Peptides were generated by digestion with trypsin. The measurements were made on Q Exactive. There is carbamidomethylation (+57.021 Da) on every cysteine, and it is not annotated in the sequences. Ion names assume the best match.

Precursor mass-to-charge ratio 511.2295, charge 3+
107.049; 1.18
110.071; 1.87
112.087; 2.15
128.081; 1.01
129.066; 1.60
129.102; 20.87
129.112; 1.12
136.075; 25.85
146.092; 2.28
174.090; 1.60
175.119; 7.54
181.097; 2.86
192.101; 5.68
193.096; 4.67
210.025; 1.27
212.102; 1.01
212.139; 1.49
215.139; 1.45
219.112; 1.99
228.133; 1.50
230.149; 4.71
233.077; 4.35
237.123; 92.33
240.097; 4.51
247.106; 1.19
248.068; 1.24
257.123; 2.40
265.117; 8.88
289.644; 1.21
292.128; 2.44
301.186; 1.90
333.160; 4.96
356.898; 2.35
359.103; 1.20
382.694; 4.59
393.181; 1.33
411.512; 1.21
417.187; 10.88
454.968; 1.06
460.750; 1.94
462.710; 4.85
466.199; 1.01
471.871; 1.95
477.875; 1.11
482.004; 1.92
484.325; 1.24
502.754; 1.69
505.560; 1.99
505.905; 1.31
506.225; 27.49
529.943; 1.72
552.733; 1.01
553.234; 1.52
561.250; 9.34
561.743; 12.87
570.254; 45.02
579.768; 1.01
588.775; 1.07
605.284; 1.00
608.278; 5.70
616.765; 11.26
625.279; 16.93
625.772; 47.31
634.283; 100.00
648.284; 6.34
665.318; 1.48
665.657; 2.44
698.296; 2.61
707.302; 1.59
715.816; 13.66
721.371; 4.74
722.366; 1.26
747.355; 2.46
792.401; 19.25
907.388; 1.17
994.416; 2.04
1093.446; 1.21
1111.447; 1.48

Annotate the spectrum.
mz,ion
634.283,y10++
237.123,a2+
625.772,y10-NH3++
570.254,y9++
506.225,y8++
136.075,imm Y
625.279,y10-H2O++
715.816,y11++
561.743,y9-NH3++
561.250,y4-NH3+
265.117,b2+
175.119,y1+
648.284,y5-NH3+
333.160,y5++
462.710,y7++
382.694,y6++
747.355,y6-NH3+
292.128,int(YQ)
257.123,int(QQ)
112.087,imm R-NH3
994.416,y8-NH3+
707.302,y11-NH3++
665.318,y5+
393.181,b3+
248.068,int(SC)
289.644,y4++
247.106,b2-H2O+
907.388,y7-NH3+
129.112,imm R

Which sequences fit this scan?
TYQQSCVSSCRR
Match confidence: near certain